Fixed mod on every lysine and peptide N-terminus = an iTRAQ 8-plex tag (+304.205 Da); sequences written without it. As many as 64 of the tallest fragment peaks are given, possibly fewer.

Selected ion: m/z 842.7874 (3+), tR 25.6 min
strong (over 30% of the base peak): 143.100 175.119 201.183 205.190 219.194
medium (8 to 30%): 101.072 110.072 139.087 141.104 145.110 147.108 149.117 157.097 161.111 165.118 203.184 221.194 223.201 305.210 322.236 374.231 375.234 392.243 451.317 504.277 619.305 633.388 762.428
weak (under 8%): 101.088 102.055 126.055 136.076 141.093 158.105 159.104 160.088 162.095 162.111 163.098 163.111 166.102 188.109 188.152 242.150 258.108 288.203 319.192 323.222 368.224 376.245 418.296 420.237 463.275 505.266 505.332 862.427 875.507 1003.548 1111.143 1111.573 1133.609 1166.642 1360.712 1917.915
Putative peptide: SLQEIQELDKDDESLR - 99%
Mods: only the fixed ones
Elemental formula: C93[13C]14H180N28[15N]2O39
Error: -1.2 ppm
Protein's organism: Acanthochromis polyacanthus
Observed mass: 2525.340 Da
Order not shown by the fragments: Q6-D9, K10-D11
Peak identities:
| m/z | ion |
|---|---|
| 101.072 | Imm-Q |
| 102.055 | Imm-E |
| 175.119 | y1 |
| 288.203 | y2 |
| 375.234 | y3 |
| 392.243 | b1 |
| 504.277 | y4 |
| 505.332 | b2 |
| 619.305 | y5 |
| 633.388 | b3 |
| 762.428 | b4 |
| 875.507 | b5 |
| 1111.573 | b14-NH3++ |
| 1166.642 | y7 |
| 1360.712 | b9 |

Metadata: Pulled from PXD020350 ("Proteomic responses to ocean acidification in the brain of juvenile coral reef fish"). The sample derives from Acanthochromis polyacanthus. Digestion protease: trypsin. The mass spectrometer used for acquisition was Q Exactive HF.